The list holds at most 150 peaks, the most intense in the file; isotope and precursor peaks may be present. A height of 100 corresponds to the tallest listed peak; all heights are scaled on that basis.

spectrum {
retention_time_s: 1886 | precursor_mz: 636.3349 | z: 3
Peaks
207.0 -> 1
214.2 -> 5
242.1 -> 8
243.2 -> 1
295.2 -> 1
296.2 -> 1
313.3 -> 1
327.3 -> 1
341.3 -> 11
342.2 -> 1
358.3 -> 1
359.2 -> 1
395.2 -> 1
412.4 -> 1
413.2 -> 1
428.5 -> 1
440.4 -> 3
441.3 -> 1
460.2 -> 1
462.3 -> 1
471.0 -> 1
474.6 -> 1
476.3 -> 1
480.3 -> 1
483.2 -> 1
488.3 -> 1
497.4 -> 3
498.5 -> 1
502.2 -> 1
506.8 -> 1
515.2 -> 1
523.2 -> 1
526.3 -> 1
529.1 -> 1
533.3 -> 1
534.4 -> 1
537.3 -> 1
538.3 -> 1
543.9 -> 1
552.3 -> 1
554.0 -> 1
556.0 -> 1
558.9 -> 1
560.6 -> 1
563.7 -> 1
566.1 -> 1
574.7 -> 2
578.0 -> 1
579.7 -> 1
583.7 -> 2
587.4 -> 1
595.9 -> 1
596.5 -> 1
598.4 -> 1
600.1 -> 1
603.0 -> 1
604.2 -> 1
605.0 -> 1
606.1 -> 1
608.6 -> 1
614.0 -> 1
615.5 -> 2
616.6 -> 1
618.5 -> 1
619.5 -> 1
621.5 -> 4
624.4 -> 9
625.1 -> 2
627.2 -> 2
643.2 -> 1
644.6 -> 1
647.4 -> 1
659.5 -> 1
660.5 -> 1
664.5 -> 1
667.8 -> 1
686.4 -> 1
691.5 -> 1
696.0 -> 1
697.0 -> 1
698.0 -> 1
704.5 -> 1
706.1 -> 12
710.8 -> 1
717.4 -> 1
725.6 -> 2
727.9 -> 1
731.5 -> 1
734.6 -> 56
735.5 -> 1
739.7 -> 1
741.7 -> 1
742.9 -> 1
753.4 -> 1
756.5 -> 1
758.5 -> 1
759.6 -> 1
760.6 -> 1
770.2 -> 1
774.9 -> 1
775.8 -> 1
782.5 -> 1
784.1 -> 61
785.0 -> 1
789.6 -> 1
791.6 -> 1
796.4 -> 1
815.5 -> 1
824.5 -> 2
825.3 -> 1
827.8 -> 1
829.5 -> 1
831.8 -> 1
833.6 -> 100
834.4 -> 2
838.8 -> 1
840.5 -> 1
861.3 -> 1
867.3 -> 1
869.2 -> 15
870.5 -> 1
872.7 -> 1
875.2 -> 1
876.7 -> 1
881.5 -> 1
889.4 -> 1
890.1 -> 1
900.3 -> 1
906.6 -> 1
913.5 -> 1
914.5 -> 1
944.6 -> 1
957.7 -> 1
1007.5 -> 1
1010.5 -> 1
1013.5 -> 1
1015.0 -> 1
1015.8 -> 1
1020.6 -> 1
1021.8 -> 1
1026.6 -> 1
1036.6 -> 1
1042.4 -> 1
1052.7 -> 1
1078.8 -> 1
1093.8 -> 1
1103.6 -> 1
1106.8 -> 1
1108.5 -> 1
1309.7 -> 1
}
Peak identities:
a2: 214.2
b3: 341.3
b4: 440.4
b4 isotope: 441.3
b5: 497.4
b5 isotope: 498.5
y12²⁺: 624.4
y13²⁺: 706.1
y14-H2O²⁺: 725.6
y14²⁺: 734.6
y15²⁺: 784.1
y16²⁺: 833.6
y17²⁺: 869.2
First choice: (cam)-IAVVGYGSQGHAHAQNLK (very low)

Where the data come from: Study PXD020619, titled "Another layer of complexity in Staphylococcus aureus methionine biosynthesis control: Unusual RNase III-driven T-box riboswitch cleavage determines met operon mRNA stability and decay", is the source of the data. The specimen is from Staphylococcus aureus subsp. aureus str. Newman. Recorded for this sample: strain: Newman; material: cells; medium: chemically defined medium without methionine; treatment: methionine addition after methionine deprivation; dose: 10 mM methionine; time: 60 min after methionine addition; method: Orbitrap Elite, label-free. Protease used: trypsin. Fragmented using CID. Fragment m/z values are accurate only to about 0.5.